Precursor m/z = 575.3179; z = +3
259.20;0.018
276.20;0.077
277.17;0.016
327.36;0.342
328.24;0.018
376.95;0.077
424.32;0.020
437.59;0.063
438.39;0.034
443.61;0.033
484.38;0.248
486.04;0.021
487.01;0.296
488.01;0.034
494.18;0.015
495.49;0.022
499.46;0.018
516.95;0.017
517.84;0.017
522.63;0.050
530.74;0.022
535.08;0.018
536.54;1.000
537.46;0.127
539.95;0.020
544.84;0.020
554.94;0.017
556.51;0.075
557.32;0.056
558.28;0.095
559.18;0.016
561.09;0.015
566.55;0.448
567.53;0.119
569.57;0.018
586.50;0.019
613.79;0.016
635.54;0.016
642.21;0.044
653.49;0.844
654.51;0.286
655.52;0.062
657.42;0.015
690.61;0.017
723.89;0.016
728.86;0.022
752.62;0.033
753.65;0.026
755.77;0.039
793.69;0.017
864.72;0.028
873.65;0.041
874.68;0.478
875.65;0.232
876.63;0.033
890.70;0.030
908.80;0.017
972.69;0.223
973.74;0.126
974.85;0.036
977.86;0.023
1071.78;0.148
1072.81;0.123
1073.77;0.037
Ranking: {"DVPHPDVIVVPGGPPTK": "high"}
Mods: none | Mass error: +0.8 ppm | Bonds covered: 6 of 16 | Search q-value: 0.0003 | Order taken from the database: D1-V2, P3-I8, P14-K17
Fragment matches:
- y6, 556.51
- y7, 653.49
- y8, 752.62
- y8^2, 376.95
- y15^2, 755.77
- b8, 873.65
- b8^2, 437.59
- b9, 972.69
- b9^2, 487.01
- b10, 1071.78
- b10^2, 536.54
- b13^2, 642.21
- y4-H2O, 424.32
- y7^2 or y3-H2O, 327.36
- y7 isotope, 654.51
- b9 isotope, 973.74
- b10 isotope, 1072.81

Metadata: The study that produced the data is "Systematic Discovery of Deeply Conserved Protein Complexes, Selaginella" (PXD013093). The sample was taken from Selaginella moellendorffii. Sample conditions: run type: fraction series; material: green tissue; extract: native protein extract, size exclusion chromatography; fraction: SEC fraction 30. The protein sample was treated with trypsin for digestion. For these measurements the instrument was Orbitrap Fusion Lumos. Fragment m/z values are accurate only to about 0.5.